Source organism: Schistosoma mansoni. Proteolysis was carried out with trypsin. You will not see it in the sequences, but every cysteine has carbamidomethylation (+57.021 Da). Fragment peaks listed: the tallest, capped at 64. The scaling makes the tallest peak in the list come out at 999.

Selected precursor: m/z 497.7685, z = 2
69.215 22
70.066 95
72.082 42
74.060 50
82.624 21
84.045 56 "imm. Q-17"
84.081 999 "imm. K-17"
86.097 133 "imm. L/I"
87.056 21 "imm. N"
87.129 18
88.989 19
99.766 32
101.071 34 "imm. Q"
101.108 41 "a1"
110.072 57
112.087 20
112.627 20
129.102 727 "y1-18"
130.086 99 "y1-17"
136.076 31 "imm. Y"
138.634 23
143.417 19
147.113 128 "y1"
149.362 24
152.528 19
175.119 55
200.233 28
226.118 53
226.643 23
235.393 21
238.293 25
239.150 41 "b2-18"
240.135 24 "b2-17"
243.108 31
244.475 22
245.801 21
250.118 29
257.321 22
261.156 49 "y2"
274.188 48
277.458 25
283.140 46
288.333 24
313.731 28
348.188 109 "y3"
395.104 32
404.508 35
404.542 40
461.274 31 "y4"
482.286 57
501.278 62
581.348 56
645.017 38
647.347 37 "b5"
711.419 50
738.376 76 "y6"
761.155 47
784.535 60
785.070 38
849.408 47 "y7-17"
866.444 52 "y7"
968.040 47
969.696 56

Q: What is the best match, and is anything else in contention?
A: KQNYLSNK
Match confidence: 99%
Lower-ranked matches: none

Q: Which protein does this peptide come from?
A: Uncharacterized protein (A0A5K4EAW1), residues 534 to 541 (not unique: other genes encoding it, 1).

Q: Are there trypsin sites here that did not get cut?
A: The sequence shows 1: after K1.

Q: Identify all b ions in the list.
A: b5.